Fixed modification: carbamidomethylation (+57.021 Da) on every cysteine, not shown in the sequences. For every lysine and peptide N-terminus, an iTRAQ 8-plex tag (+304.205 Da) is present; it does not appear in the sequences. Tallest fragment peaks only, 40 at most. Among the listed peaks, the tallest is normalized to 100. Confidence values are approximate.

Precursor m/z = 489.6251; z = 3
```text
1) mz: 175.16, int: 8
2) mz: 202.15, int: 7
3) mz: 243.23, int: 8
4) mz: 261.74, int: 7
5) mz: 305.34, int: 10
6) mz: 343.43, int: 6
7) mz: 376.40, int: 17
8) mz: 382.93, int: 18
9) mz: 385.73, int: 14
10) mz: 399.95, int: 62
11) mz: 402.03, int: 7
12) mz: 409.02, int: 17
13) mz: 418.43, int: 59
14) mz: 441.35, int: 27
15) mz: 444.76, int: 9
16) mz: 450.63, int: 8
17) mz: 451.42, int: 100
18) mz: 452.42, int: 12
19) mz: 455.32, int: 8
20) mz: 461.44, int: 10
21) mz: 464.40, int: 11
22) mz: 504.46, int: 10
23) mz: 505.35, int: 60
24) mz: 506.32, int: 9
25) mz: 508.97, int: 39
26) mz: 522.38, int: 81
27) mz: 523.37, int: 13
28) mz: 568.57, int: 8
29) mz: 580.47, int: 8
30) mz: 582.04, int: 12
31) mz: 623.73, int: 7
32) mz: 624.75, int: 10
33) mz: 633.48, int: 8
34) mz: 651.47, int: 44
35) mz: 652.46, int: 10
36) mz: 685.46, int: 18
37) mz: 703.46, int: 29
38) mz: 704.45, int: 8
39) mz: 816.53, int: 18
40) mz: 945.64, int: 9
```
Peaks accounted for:
* 451.42 = y1
* 522.38 = y2
* 261.74 = y2(2+)
* 651.47 = y3
* 382.93 = y4(2+)
* 376.40 = b1
* 505.35 = b2
* 703.46 = b4
* 816.53 = b5
* 409.02 = b5(2+)
* 508.97 = b7(2+)
* 504.46 = y2-H2O
* 633.48 = y3-H2O
* 685.46 = b4-H2O
* 343.43 = b4-H2O(2+)
* 399.95 = b5-H2O(2+)
* 464.40 = b6-H2O(2+)
* 945.64 = b6 or y6-NH3
* 452.42 = y1 iso1
* 506.32 = b2 iso1
* 523.37 = y2 iso1
* 652.46 = y3 iso1
* 704.45 = b4 iso1
Possible sequences:
  AEPTLEAK (confidence 0.99)
Modified residues: only the fixed ones | Elemental formula: C51[13C]14H111N15[15N]2O20 | Calculated monoisotopic mass: 1465.8602 Da | Matched intensity: 73% | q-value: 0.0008 | Order not shown by the fragments: P3-T4

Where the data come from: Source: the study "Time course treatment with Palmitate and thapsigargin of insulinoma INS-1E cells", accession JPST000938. Species: Rattus rattus. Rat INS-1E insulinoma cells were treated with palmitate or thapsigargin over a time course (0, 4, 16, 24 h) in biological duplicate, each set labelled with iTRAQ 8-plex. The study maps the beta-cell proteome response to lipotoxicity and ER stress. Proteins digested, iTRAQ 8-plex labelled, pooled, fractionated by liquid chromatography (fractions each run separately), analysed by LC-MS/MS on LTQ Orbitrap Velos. Conditions of this sample: material: INS-1E insulinoma cells; strain: INS-1E. The proteins underwent trypsin digestion. Instrument: LTQ Orbitrap Velos (fragmentation by CID). Expect fragment mass errors of up to 0.5 m/z.